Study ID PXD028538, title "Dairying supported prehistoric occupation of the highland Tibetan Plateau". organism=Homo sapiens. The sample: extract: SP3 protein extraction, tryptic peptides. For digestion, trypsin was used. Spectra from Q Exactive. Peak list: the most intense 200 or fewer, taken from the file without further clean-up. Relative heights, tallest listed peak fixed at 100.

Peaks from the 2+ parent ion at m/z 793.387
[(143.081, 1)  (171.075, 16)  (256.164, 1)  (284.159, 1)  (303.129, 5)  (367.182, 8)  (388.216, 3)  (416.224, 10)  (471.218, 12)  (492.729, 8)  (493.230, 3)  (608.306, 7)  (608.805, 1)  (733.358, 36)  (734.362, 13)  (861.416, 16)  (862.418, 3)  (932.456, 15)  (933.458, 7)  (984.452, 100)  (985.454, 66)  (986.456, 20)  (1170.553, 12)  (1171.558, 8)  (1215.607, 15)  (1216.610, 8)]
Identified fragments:
mz,ion
171.08,b_2-H2O
303.13,b_4
416.22,y_4
492.73,y_10^2+
493.23,y_10^2+ M+1
984.45,y_10
985.45,y_10 M+1
986.46,y_10 M+2
What it could be:
  STGGISVP(+15.99)GPM(+15.99)GPSGPR (20%)
  STGGISVP(+15.99)GP(+15.99)MGPSGPR (5%)
  STGGISVP(+15.99)GPMGP(+15.99)SGPR (5%)
The peaks do not settle the modification site.
Neutral mass: 1584.759 Da